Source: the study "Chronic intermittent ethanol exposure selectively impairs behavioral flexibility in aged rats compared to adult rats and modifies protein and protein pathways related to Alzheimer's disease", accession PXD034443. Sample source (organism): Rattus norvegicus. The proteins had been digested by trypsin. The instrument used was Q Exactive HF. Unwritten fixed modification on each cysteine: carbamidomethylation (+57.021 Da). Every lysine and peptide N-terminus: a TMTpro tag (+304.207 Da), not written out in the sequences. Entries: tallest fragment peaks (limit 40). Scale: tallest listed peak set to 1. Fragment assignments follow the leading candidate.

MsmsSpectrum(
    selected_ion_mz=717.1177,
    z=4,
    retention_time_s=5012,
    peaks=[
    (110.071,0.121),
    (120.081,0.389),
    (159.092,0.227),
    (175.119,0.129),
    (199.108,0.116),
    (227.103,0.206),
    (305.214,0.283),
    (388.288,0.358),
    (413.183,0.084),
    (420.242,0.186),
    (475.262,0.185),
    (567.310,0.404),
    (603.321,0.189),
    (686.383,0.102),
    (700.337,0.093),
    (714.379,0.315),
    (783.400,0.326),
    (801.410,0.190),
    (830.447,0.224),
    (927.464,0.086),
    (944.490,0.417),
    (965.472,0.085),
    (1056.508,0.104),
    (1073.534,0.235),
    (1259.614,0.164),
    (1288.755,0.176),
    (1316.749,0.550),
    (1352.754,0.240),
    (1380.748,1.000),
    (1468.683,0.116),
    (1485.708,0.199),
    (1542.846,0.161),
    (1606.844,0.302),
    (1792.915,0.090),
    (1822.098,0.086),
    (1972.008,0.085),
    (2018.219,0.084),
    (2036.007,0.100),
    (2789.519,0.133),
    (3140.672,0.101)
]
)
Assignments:
m/z 120.081: imm. F
m/z 159.092: imm. W
m/z 175.119: y1
m/z 199.108: internal-PE-CO
m/z 227.103: internal-PE
m/z 305.214: tag ion
m/z 413.183: internal-PEW
m/z 420.242: b1
m/z 475.262: y4
m/z 567.310: b2
m/z 603.321: y5
m/z 686.383: a3
m/z 700.337: y6-NH3
m/z 714.379: b3
m/z 783.400: b4-H2O
m/z 801.410: b4
m/z 830.447: y7
m/z 927.464: y8-NH3
m/z 944.490: y8
m/z 1056.508: y9-NH3
m/z 1073.534: y9
m/z 1259.614: y10
m/z 1316.749: b6-CH4SO
m/z 1352.754: a6
m/z 1380.748: b6
m/z 1468.683: y12-NH3
m/z 1485.708: y12
m/z 1542.846: b8-CH4SO
m/z 1606.844: b8
m/z 1792.915: b9
m/z 1972.008: b11-CH4SO
m/z 2036.007: b11
Sequence: DFFSM[+15.9949]KPEWENLNQSNVR (confidence 99%)
Modifications: oxidation on M5
Calculated mass: 2864.4413 Da
Share of listed intensity explained: 87%
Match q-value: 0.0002
Taxon: Rattus norvegicus
Residues whose order the peaks leave open: M5-K6, P7-E8, L12-N13, S15-V17